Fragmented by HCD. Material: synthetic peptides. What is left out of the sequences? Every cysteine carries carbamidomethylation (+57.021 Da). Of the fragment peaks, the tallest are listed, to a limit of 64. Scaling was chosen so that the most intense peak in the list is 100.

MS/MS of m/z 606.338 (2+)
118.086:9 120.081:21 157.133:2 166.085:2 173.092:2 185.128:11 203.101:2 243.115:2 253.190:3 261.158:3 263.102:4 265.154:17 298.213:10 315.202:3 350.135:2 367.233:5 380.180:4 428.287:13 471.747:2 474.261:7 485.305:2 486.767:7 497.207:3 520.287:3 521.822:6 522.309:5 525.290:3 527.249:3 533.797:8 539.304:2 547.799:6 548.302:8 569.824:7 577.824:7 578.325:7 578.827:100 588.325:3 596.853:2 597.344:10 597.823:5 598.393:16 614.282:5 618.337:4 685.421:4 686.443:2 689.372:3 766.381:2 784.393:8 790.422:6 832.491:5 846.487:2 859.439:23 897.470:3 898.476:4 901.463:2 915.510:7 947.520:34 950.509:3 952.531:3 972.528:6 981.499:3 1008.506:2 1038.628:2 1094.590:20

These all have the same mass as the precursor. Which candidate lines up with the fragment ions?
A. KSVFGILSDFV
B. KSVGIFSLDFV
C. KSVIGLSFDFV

Answer: C
Ion types: b and y; matched: 10 for A, 11 for B and 17 for C.

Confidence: 99%
Peaks accounted for: 947.520 [b9], 120.081 [imm F], 1094.590 [b10], 265.154 [y2], 598.393 [b6], 428.287 [b4], 118.086 [y1], 784.393 [y7], 548.302 [b10²⁺ M+1], 474.261 [b9²⁺], 547.799 [b10²⁺], 832.491 [b8], 597.823 [precursor-NH3²⁺], 614.282 [y5], 685.421 [b7], 263.102 [int(FD)], 380.180 [y3], 315.202 [b3], 897.470 [y8], 527.249 [y4], 350.135 [int(SFD)], 766.381 [y7-H2O], 485.305 [b5]